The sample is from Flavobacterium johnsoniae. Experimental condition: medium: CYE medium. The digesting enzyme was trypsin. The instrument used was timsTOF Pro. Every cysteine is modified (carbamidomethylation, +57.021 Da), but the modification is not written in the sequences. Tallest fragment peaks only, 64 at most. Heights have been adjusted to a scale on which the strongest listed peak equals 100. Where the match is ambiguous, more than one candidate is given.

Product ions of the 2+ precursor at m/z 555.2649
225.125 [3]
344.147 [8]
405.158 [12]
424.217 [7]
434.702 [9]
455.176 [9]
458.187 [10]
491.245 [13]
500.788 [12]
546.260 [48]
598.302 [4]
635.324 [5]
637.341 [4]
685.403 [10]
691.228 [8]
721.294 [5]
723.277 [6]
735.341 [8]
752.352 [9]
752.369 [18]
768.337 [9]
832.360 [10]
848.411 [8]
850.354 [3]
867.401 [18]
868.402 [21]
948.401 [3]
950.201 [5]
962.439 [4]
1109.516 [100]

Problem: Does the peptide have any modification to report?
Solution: No, there is none to report.

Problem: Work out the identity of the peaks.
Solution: 424.217 = y3; 637.341 = y5; 752.369 = y6; 867.401 = y7; 735.341 = y6-NH3; 850.354 = y7-NH3; 225.125 = b2-H2O; 455.176 = b4-H2O; 832.360 = b7-NH3; 546.260 = parent-H2O 2+; 1109.516 = parent; 344.147 = int(LDD)

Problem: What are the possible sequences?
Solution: ELDDGRYNK
Match probability: 0.99
Lower-ranked matches: none close

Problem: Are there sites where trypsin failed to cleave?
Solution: Missed cleavages: 1; C-terminal to R6.